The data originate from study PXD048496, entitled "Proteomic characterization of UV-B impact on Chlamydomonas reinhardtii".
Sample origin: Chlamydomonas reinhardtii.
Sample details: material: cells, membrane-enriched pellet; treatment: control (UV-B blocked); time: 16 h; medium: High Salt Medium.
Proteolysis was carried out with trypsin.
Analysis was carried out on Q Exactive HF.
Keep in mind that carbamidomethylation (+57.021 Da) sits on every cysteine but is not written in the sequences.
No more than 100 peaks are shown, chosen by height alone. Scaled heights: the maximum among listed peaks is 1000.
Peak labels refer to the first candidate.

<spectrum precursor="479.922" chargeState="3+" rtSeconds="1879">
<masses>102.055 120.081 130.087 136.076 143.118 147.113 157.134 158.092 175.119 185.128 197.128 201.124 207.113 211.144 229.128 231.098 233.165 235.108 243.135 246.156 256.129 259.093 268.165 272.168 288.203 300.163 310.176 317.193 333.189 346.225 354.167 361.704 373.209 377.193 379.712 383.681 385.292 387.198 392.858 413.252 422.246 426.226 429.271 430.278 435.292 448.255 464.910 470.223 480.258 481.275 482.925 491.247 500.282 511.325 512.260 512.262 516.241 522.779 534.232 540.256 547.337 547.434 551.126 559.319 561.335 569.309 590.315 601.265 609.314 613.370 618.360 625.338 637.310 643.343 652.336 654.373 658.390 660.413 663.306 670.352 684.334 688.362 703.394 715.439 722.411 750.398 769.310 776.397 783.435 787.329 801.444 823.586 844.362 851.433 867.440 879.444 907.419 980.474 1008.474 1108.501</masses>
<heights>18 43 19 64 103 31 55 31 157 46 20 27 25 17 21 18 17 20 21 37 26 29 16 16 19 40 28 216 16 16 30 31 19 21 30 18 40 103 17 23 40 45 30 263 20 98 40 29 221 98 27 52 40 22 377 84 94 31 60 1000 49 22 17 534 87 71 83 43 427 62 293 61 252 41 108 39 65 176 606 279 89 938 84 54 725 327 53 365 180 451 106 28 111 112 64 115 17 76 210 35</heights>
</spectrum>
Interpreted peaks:
| m/z | ion |
|---|---|
| 102.06 | Imm-E |
| 136.08 | Imm-Y |
| 157.13 | LA-CO internal |
| 158.09 | y1-NH3 |
| 175.12 | y1 |
| 185.13 | LA internal |
| 211.14 | PI internal |
| 229.13 | y2-NH3 |
| 231.10 | EE-CO internal |
| 243.14 | IE internal |
| 246.16 | y2 |
| 259.09 | EE internal |
| 300.16 | y3-NH3 |
| 317.19 | y3 |
| 377.19 | b3 |
| 413.25 | y4-NH3 |
| 430.28 | y4 |
| 512.26 | a4 |
| 540.26 | b4 |
| 559.32 | y5 |
| 609.31 | a5 |
| 637.31 | b5 |
| 670.35 | y6-H2O |
| 688.36 | y6 |
| 750.40 | b6 |
| 783.44 | y7-H2O |
| 801.44 | y7 |
| 879.44 | b7 |
| 1008.47 | b8 |
Best match: YRGYPIEELAAR (prob. 99%)
Modified residues: none
Chemical formula: C65H100N18O19
Intensity explained: 47%
Bond coverage: 9 of 11
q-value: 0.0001
Protein: Citrate synthase (CHLRE_03g149100v5, A0A2K3DVJ7)
Position in protein: 104-115
Precursor neutral mass: 1436.744 Da
Order not shown by the fragments: Y1-G3